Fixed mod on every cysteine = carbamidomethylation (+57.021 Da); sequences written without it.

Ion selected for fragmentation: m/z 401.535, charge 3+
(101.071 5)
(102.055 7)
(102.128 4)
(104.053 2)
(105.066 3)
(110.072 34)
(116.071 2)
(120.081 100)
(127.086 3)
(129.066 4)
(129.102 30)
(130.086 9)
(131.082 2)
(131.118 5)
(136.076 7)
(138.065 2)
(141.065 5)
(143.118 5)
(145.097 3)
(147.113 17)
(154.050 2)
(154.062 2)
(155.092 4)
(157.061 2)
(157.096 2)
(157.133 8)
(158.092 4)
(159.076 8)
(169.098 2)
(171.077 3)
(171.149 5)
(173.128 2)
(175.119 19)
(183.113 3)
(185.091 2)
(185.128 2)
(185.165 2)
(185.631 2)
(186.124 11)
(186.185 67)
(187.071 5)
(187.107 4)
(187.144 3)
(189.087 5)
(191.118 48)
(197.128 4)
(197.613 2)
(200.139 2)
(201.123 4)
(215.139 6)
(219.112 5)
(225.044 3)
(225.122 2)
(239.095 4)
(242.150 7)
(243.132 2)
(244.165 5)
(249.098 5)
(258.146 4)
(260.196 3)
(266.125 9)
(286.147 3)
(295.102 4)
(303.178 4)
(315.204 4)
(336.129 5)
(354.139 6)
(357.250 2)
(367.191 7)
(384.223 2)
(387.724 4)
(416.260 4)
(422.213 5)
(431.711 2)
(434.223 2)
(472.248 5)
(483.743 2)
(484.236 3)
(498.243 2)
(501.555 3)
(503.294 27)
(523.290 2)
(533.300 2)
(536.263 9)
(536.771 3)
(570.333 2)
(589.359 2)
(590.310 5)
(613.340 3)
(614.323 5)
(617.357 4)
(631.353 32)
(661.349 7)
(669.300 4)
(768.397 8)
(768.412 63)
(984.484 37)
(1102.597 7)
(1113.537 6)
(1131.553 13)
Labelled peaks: [(120.081, "F immonium"), (768.412, "y6"), (191.118, "a2"), (984.484, "y8"), (110.072, "H immonium"), (631.353, "y5"), (503.294, "y4"), (175.119, "y1"), (1131.553, "y9"), (266.125, "HQ internal"), (242.150, "IQ internal"), (102.055, "E immonium"), (354.139, "SEH internal"), (1113.537, "y9-H2O"), (101.071, "Q immonium"), (614.323, "y5-NH3"), (336.129, "SEH-H2O internal"), (219.112, "b2"), (158.092, "y1-NH3"), (416.260, "y3"), (303.178, "y2"), (201.123, "SI internal"), (613.340, "y5-H2O"), (183.113, "SI-H2O internal"), (484.236, "y8-NH3²⁺"), (286.147, "y2-NH3"), (483.743, "y8-H2O²⁺"), (173.128, "SI-CO internal")]
Match: AFSEHQSIQR
Reliability: 99%
Modifications: none
Formula: C51H79N17O17
Theoretical neutral mass: 1201.5840 Da
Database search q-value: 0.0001
Protein: Ag1 (agr1, F1Q8B0)
Residues: 76-85
Taxon: Danio rerio
Precursor neutral mass: 1201.583 Da
Order not shown by the fragments: S3-E4

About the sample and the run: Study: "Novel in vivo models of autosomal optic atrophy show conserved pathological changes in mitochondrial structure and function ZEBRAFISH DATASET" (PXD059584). Material from Danio rerio was analysed. Recorded for this sample: material: larval heads. Digested with trypsin. Mass spectrometer used: Q Exactive. Fragments with a clear isotope pattern were recalculated as singly charged ions.